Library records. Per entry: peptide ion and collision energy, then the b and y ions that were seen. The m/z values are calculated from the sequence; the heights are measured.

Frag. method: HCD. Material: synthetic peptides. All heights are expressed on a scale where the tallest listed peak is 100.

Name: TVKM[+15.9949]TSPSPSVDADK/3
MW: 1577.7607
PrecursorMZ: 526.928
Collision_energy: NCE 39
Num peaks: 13
147.113 30 y1
201.123 22 b2
262.140 20 y2
333.177 31 y3
366.182 38 y7^2
448.204 37 y4
547.272 25 y5
577.301 7 b5
634.304 48 y6
664.333 15 b6
731.357 100 y7
818.389 23 y8
915.442 22 y9

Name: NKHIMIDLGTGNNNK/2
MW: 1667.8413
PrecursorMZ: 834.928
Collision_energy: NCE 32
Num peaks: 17
147.113 17 y1
243.145 46 b2
380.204 31 b3
493.288 51 b4
546.263 15 y5
624.329 22 b5
704.332 32 y7
704.854 19 b13^2
713.859 87 y13^2
737.413 30 b6
817.416 77 y8
852.440 24 b7
932.443 51 y9
1045.527 44 y10
1176.568 100 y11
1289.652 59 y12
1426.711 33 y13

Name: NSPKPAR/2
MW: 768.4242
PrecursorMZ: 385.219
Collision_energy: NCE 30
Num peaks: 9
175.119 22 y1
202.082 19 b2
236.156 5 y4^2
246.156 2 y2
284.682 72 y5^2
328.198 37 y6^2
343.209 76 y3
471.304 13 y4
568.357 100 y5

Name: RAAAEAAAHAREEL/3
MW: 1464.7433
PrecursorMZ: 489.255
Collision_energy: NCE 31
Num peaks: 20
132.102 16 y1
285.653 14 b6^2
321.172 24 b7^2
370.220 12 b4
377.696 100 y6^2
413.214 27 y7^2
425.220 11 b9^2
448.733 19 y8^2
460.738 11 b10^2
484.251 31 y9^2
499.262 48 b5
546.288 15 y4
570.299 62 b6
617.325 89 y5
641.337 50 b7
667.832 16 b13^2
712.374 77 b8
754.384 66 y6
825.421 39 y7
896.458 17 y8

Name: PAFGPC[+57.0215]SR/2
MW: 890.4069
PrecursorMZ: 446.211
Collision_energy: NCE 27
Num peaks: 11
169.097 56 b2
175.119 3 y1
260.121 5 y4^2
288.632 3 y5^2
316.166 12 b3
362.166 10 y6^2
373.187 6 b4
519.234 21 y4
576.256 47 y5
723.324 100 y6
794.361 55 y7

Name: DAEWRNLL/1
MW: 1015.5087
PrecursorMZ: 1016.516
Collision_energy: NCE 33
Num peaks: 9
187.071 7 b2
316.114 17 b3
502.193 8 b4
515.330 6 y4
658.294 23 b5
701.409 85 y5
772.337 11 b6
885.421 8 b7
901.489 100 y7

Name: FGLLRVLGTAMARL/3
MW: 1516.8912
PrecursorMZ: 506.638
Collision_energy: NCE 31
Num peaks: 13
132.102 11 y1
205.097 12 b2
294.187 3 b5^2
318.181 4 b3
359.240 10 y3
490.281 15 y4
544.324 10 y10^2
561.318 14 y5
600.866 35 y11^2
657.408 41 y12^2
662.365 4 y6
685.919 100 y13^2
719.387 18 y7

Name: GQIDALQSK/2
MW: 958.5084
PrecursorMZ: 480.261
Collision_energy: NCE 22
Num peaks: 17
147.113 1 y1
186.087 79 b2
234.145 7 y2
299.171 15 b3
331.179 1 y6^2
362.203 7 y3
387.721 8 y7^2
414.198 2 b4
451.751 2 y8^2
475.287 10 y4
485.235 3 b5
546.325 14 y5
598.320 3 b6
661.352 74 y6
726.378 2 b7
774.436 100 y7
813.410 1 b8

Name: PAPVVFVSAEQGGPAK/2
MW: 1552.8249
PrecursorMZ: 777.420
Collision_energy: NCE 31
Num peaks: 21
147.113 16 y1
169.097 59 b2
218.150 4 y2
266.150 25 b3
315.203 9 y3
365.218 51 b4
372.224 13 y4
429.246 20 y5
464.287 33 b5
557.304 15 y6
611.355 16 b6
686.347 18 y7
693.375 40 y14^2
710.424 6 b7
728.893 4 y15^2
757.384 31 y8
844.416 100 y9
943.484 66 y10
1090.553 100 y11
1189.621 53 y12
1385.742 21 y14

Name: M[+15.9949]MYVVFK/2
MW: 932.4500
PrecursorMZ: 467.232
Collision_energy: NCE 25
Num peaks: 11
147.113 28 y1
279.083 20 b2
294.181 48 y2
328.194 4 y5^2
393.250 38 y3
442.146 19 b3
492.318 37 y4
541.215 10 b4
640.283 9 b5
655.381 100 y5
786.422 36 y6

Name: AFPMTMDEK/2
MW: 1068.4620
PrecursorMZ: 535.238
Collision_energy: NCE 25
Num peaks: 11
147.113 3 y1
219.113 11 b2
276.155 7 y2
316.166 1 b3
391.182 1 y3
426.186 100 y7^2
499.720 3 y8^2
522.223 1 y4
623.271 7 y5
754.311 5 y6
851.364 37 y7

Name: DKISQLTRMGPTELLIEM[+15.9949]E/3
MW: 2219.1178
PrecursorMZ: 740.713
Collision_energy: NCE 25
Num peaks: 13
148.060 30 y1
244.129 5 b2
295.096 53 y2
357.213 3 b3
424.138 28 y3
537.222 5 y4
650.307 4 y5
729.375 15 b13^2
785.917 53 b14^2
842.459 100 b15^2
899.001 77 b16^2
963.522 57 b17^2
1037.040 17 b18^2